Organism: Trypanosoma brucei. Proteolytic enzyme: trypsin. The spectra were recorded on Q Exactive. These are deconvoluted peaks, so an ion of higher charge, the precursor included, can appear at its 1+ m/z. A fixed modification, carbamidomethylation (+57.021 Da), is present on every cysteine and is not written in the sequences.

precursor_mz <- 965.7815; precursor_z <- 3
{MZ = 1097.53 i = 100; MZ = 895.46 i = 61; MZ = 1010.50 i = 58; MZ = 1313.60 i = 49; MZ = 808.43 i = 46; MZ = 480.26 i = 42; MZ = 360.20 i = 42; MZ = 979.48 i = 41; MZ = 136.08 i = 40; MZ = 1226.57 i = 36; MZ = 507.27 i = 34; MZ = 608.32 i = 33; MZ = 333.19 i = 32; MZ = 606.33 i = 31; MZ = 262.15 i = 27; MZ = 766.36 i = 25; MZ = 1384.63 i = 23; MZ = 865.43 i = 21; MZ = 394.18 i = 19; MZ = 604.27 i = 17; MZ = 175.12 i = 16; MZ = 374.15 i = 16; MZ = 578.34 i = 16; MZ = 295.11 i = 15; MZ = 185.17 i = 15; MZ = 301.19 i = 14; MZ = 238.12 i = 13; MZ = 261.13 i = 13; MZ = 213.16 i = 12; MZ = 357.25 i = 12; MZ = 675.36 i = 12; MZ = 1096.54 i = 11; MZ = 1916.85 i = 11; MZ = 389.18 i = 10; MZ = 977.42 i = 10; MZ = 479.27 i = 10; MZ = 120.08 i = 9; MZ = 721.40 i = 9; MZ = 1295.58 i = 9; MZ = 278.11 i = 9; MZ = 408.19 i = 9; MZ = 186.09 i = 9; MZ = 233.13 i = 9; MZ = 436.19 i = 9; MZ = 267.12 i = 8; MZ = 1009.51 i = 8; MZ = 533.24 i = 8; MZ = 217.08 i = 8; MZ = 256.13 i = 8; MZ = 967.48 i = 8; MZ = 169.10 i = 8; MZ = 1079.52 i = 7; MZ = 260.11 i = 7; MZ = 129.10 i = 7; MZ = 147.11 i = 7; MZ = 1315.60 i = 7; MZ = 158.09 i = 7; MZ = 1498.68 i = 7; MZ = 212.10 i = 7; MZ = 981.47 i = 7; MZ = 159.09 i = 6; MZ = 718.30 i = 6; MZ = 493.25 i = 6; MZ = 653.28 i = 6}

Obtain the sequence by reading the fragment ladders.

The uncharged mass of the precursor at m/z 965.7815 (3+) is 2894.323 Da.

y ions: C-terminus first, starting mass water plus a proton (19.018):
y1 175.12: +156.10 = R
y2 262.15: +87.03 = S
y3 333.19: +71.04 = A
y4 480.26: +147.07 = F
y5 608.32: +128.06 = Q
y6 721.40: +113.08 = L/I
y7 808.43: +87.03 = S
y8 895.46: +87.03 = S
y9 1010.50: +115.04 = a gap consistent with D
y10 1097.53: +87.03 = S
y11 1226.57: +129.04 = E
y12 1313.60: +87.03 = S
y13 1384.63: +71.03 = A
y14 1498.68: +114.05 = N
y? 1916.85: +418.17 = residues left unassigned
From the final y ion to the whole peptide (MH+): 978.48 = residues left unassigned

The b-ion series, read from the N-terminus, with a start of 1.007 (one proton):
b2 213.16: +212.15 = a mass that would fit L/I + V
b3 360.20: +147.04 = M(+15.99)
b4 507.27: +147.07 = F
b5 606.33: +99.06 = V
b6 766.36: +160.03 = C(+57.02)
b7 865.43: +99.07 = V
b8 979.48: +114.05 = N

Result: [212.15]M(ox)FVCVN[418.17]NASES[115.04]SSLQFASR, incomplete where a mass is shown. Read L as L or I.

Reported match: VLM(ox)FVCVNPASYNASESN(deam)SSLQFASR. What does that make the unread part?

212.15 = VL (calculated 212.152)
418.17 = PASY (calculated 418.185)
115.04 = N(deam) (calculated 115.027)
Its calculated mass is 2894.321 Da, and the precursor gives 2894.323.

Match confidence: secure
Ion assignments: y10 (1097.53), y8 (895.46), y9 (1010.50), y12 (1313.60), y7 (808.43), y4 (480.26), b3 (360.20), b8 (979.48), imm Y (136.08), y11 (1226.57), b4 (507.27), y5 (608.32), y3 (333.19), b5 (606.33), y2 (262.15), b6 (766.36), y13 (1384.63), b7 (865.43), int. M(ox)FV (394.18), int. PASYNA (604.27), y1 (175.12), int. CVN (374.15), a5 (578.34), int. M(ox)F (295.11), a2 (185.17), int. PAS-H2O (238.12), int. LM(ox) (261.13), b2 (213.16), y18 (1916.85), a4 (479.27), imm F (120.08), y6 (721.40), y12-H2O (1295.58), int. YN (278.11), int. LM(ox)F (408.19), int. NA (186.09), int. M(ox)F-CO (267.12), int. PASYN (533.24), int. SE (217.08), int. PAS (256.13), int. PA (169.10), y10-H2O (1079.52), int. VC (260.11), y1-NH3 (158.09), y14 (1498.68), int. NP (212.10)